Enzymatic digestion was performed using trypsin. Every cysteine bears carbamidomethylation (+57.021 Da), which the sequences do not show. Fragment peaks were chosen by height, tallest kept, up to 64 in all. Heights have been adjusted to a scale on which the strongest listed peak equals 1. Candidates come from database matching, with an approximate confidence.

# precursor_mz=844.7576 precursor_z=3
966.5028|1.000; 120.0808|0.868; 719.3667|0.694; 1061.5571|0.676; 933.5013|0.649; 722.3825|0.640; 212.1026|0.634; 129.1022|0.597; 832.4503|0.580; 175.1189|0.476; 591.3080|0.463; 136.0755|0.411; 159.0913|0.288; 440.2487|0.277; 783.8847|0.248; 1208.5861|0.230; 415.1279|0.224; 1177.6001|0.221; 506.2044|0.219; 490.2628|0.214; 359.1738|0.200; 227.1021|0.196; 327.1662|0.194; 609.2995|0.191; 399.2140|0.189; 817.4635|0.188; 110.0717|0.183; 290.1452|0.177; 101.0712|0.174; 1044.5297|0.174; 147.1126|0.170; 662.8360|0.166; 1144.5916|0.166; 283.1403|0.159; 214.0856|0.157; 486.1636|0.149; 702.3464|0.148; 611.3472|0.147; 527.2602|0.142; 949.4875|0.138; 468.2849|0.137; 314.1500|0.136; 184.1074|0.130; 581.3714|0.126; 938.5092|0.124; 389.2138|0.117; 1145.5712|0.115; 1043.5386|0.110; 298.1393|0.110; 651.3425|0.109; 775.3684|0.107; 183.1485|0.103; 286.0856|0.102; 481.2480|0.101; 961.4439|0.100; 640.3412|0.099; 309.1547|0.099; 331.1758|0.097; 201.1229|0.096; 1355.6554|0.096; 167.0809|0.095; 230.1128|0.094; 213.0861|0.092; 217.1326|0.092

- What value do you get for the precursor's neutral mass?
  Mass (neutral) 2531.251 Da, computed as (m/z − 1.00728) × 3.

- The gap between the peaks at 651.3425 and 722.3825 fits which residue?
  Measured gap 71.0400 versus residue mass 71.0371: a match to alanine (A).

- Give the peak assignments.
  Q immonium 101.0712
F immonium 120.0808
y1 175.1189
a2 183.1485
int PN-28 184.1074
int TV 201.1229
int PN 212.1026
int TQ 230.1128
int PNA 283.1403
y2 290.1452
int PTQ-18 309.1547
int PTQ 327.1662
int FPN 359.1738
y3 389.2138
b4 440.2487
y4 490.2628
int PNFM[Oxidation] 506.2044
int PNAPF 527.2602
y5 591.3080
int PTQPNA 609.2995
b6 651.3425
y6-17 702.3464
y6 719.3667
b7 722.3825
y13-17^2 775.3684
y13^2 783.8847
y7 832.4503
y8 933.5013
a9 938.5092
b9 966.5028
y9-18 1043.5386
y9-17 1044.5297
y9 1061.5571
y10-64 1144.5916
b11 1177.6001
y10 1208.5861
y11 1355.6554

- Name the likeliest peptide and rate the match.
  IPTQPNAPFPNFM[Oxidation]QTIQTTVDR
Conf.: very strong, 99%

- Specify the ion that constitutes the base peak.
  That peak, m/z 966.5028, is b9: the first 9 residues (IPTQPNAPF), charge 1+.